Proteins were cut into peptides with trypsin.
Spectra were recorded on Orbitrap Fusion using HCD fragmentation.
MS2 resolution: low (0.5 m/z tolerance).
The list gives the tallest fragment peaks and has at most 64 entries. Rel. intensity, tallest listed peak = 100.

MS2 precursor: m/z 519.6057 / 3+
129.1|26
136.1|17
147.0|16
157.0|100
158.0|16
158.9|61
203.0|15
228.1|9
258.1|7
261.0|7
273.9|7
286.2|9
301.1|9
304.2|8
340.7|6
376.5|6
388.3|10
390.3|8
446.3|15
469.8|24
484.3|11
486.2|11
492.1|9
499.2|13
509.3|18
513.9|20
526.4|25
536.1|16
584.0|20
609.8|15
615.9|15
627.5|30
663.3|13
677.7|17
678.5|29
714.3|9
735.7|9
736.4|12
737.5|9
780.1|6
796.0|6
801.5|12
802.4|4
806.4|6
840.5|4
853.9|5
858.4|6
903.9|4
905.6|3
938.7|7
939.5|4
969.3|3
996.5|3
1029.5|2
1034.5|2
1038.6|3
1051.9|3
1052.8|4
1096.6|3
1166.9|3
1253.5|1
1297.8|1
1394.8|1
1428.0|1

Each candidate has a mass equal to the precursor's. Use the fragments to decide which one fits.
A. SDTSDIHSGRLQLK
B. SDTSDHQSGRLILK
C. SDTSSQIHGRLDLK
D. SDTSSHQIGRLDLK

Option A.

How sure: high, 99%
Peaks accounted for: 129.1: y1-H2O | 147.0: y1 | 203.0: b2 | 304.2: b3 | 388.3: y3 | 469.8: y8(2+) | 484.3: y4-NH3 | 513.9: p-H2O(3+) | 526.4: y9(2+) | 584.0: y10(2+) | 627.5: y11(2+) | 677.7: y12(2+) | 714.3: y6 | 735.7: y13(2+) | 801.5: y7 | 802.4: y7 iso1 | 938.7: y8 | 939.5: y8 iso1 | 1034.5: y9-NH3 | 1253.5: y11